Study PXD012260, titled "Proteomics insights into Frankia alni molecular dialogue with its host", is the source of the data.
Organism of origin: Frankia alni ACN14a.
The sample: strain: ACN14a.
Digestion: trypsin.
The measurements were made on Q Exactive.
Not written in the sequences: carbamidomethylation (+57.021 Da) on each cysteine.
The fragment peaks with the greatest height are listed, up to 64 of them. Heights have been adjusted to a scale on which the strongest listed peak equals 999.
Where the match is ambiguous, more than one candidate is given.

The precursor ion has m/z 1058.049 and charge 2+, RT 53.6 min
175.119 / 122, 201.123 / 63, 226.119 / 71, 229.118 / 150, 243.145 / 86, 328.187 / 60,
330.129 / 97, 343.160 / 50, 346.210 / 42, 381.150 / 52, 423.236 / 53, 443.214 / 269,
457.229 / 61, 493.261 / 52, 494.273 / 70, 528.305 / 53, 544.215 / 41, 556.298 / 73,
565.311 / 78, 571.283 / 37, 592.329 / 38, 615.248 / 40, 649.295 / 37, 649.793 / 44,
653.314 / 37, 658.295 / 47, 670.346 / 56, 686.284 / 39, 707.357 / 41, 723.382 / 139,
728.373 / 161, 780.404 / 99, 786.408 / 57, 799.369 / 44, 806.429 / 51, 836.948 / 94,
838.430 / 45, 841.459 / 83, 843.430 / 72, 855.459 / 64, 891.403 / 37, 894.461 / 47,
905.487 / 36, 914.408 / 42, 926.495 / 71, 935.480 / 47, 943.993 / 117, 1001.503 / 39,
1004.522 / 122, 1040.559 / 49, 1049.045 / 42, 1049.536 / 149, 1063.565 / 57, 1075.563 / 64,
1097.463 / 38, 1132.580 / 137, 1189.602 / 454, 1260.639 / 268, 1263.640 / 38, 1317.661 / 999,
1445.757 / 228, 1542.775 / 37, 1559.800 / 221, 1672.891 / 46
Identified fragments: 175.119 = y(1) +R, 423.236 = y(3) +FT, 494.273 = y(4) +A, 565.311 = y(5) +A, 728.373 = y(6) +Y, 841.459 = y(7) +I, 1004.522 = y(8) +Y, 1075.563 = y(9) +A, 1132.580 = y(10) +G, 1189.602 = y(11) +G, 1260.639 = y(12) +A, 1317.661 = y(13) +G, 1445.757 = y(14) +K, 723.382 = y(14)(2+), 1559.800 = y(15) +N, 780.404 = y(15)(2+), 1672.891 = y(16) +L, 836.948 = y(16)(2+), 894.461 = y(17)(2+) +D, 943.993 = y(18)(2+) +V, 1001.503 = y(19)(2+) +D, 229.118 = b(2) +ID, 328.187 = b(3) +V, 443.214 = b(4) +D, 556.298 = b(5) +L, 670.346 = b(6) +N, 855.459 = b(8) +KG, 926.495 = b(9) +A, 1542.775 = y(15)-NH3, 935.480 = y(18)-NH3(2+), 653.314 = b(6)-NH3, 838.430 = b(8)-NH3, 201.123 = a(2), 528.305 = a(5), 1049.045 = parent-H2O(2+), 1049.536 = parent-NH3(2+), 243.145 = int(NK), 330.129 = int(DVD), 343.160 = int(DLN)
Top hit: IDVDLNKGAGGAYIYAAFTR [99%]
Modified residues: none
Chemical formula: C96H147N25O29
Theoretical neutral mass: 2114.0797 Da
Intensity explained: 81%
Bonds covered: 18 of 19
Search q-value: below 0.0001
Protein's organism: Frankia alni
Observed mass: 2114.083 Da
Order taken from the database: F18-T19